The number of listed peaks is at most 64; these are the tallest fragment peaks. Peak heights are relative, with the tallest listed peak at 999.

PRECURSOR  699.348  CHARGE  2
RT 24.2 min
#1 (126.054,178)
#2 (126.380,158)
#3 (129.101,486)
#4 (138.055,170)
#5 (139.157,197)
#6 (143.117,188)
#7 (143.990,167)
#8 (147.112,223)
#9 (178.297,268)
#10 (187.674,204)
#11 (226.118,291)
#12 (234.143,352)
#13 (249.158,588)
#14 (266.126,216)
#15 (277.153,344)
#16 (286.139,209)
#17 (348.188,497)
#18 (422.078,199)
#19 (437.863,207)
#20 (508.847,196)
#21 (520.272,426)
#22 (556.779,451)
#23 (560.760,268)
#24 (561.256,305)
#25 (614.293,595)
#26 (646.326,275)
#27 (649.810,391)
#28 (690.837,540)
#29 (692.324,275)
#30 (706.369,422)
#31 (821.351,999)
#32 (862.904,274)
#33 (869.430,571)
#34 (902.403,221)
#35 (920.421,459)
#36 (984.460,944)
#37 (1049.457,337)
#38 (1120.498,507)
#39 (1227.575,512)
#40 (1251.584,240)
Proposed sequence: VADKDYSVTANSK, probability 0.99
Mods: none | Explained intensity: 51% | Backbone bonds with an ion: 10 of 12 | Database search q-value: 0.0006 | Neutral mass: 1396.681 Da | Order taken from the database: S7-V8, T9-A10
Identified fragments:
#1 (126.054,178) <?>
#2 (126.380,158) <?>
#3 (129.101,486) <y1-H2O>
#4 (138.055,170) <?>
#5 (139.157,197) <?>
#6 (143.117,188) <a2>
#7 (143.990,167) <?>
#8 (147.112,223) <y1>
#9 (178.297,268) <?>
#10 (187.674,204) <?>
#11 (226.118,291) <?>
#12 (234.143,352) <y2>
#13 (249.158,588) <?>
#14 (266.126,216) <?>
#15 (277.153,344) <?>
#16 (286.139,209) <b3>
#17 (348.188,497) <y3>
#18 (422.078,199) <?>
#19 (437.863,207) <?>
#20 (508.847,196) <?>
#21 (520.272,426) <y5>
#22 (556.779,451) <y10++>
#23 (560.760,268) <?>
#24 (561.256,305) <?>
#25 (614.293,595) <y11++>
#26 (646.326,275) <?>
#27 (649.810,391) <y12++>
#28 (690.837,540) <p-NH3++>
#29 (692.324,275) <b6>
#30 (706.369,422) <y7>
#31 (821.351,999) <?>
#32 (862.904,274) <?>
#33 (869.430,571) <y8>
#34 (902.403,221) <?>
#35 (920.421,459) <?>
#36 (984.460,944) <y9>
#37 (1049.457,337) <?>
#38 (1120.498,507) <?>
#39 (1227.575,512) <y11>
#40 (1251.584,240) <b12>

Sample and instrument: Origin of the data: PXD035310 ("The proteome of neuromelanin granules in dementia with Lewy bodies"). Taxonomy: Homo sapiens. Digestion enzyme: trypsin. Instrument: Orbitrap Fusion Lumos (fragmentation by HCD).